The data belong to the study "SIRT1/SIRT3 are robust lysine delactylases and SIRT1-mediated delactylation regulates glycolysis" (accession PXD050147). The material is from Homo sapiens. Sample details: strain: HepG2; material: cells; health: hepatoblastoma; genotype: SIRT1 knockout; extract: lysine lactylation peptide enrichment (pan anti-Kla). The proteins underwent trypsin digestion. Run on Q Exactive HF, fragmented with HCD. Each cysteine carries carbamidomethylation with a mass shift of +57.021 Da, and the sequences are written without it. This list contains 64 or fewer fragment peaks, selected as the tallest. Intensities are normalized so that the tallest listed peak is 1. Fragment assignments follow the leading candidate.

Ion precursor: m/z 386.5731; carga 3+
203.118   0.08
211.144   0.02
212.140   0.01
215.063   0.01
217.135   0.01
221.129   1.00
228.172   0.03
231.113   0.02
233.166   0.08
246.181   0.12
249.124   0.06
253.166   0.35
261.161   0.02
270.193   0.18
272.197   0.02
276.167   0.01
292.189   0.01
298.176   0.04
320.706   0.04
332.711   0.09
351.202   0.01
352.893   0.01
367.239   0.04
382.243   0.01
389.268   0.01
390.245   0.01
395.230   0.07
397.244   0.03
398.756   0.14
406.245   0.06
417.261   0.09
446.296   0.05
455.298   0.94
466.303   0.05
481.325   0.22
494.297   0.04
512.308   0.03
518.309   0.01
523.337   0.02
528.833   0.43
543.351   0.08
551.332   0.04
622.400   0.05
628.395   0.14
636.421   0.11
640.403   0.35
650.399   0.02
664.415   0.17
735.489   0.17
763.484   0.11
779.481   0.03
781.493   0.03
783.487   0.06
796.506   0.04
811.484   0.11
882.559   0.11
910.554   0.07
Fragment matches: 246.181 [y2]; 446.296 [y3]; 543.351 [y4]; 640.403 [y5]; 320.706 [y5(2+)]; 796.506 [y6]; 398.756 [y6(2+)]; 455.298 [y7(2+)]; 528.833 [y8(2+)]; 352.893 [y8(3+)]; 249.124 [b2]; 518.309 [b4]; 228.172 [y2-18]; 779.481 [y6-17]; 390.245 [y6-17(2+)]; 231.113 [b2-18]; 221.129 [a2]; 233.166 [int FL-28]; 261.161 [int FL]; 270.193 [int LR]; 298.176 [int PK[Lactyl]]; 395.230 [int PPK[Lactyl]]; 397.244 [int PK[Lactyl]V]; 417.261 [int FLR]; 494.297 [int PPK[Lactyl]V]; 551.332 [int RPPK[Lactyl]]
What it could be:
1. TFLRPPK[Lactyl]VK (more likely than not, 75%)
Measured neutral mass: 1156.697 Da